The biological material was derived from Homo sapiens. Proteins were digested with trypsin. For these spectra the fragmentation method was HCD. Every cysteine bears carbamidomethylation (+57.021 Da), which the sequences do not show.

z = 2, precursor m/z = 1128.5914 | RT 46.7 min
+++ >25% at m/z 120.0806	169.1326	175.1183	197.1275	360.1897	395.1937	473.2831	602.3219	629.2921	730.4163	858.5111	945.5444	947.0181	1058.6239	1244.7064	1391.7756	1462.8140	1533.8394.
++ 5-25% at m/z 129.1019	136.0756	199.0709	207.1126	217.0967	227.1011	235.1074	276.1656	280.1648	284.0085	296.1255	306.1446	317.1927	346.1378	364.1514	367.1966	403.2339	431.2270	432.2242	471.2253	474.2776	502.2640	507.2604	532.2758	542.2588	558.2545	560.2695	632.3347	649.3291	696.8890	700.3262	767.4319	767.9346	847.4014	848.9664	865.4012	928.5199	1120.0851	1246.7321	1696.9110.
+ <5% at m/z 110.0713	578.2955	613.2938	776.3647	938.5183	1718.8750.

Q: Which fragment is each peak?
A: 175.1183 -> y1 +R | 473.2831 -> y4 +NAI | 602.3219 -> y5 +E | 730.4163 -> y6 +K | 858.5111 -> y7 +K | 945.5444 -> y8 +S | 1058.6239 -> y9 +L | 1244.7064 -> y10 +W | 1391.7756 -> y11 +F | 1462.8140 -> y12 +A | 1533.8394 -> y13 +A | 767.4319 -> y13^2 | 1696.9110 -> y14 +Y | 848.9664 -> y14^2 | 947.0181 -> y16^2 +PV | 235.1074 -> b2 +FS | 364.1514 -> b3 +E | 560.2695 -> b5 +PV | 865.4012 -> b8 +YAA | 928.5199 -> y8-NH3 | 938.5183 -> y16-NH3^2 | 217.0967 -> b2-H2O | 346.1378 -> b3-H2O | 542.2588 -> b5-H2O | 776.3647 -> b7-H2O | 847.4014 -> b8-H2O | 207.1126 -> a2 | 532.2758 -> a5 | 1120.0851 -> prec-NH3^2 | 169.1326 -> internal-PV-CO | 197.1275 -> internal-PV | 227.1011 -> internal-EP | 306.1446 -> internal-YAA | 360.1897 -> internal-PVY | 431.2270 -> internal-PVYA | 502.2640 -> internal-PVYAA | 649.3291 -> internal-PVYAAF | 120.0806 -> F immonium | 136.0756 -> Y immonium | 767.9346 -> y13^2 iso1

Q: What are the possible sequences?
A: FSEPVYAAFWLSKKENAIR (0.99)

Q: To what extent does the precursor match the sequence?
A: Theoretical m/z 1128.5942; mass error -2.5 ppm.

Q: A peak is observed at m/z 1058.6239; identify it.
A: m/z 1058.6239 is y9: the last 9 residues (LSKKENAIR), charge 1+.

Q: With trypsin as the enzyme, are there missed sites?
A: 2, C-terminal to K13 and K14.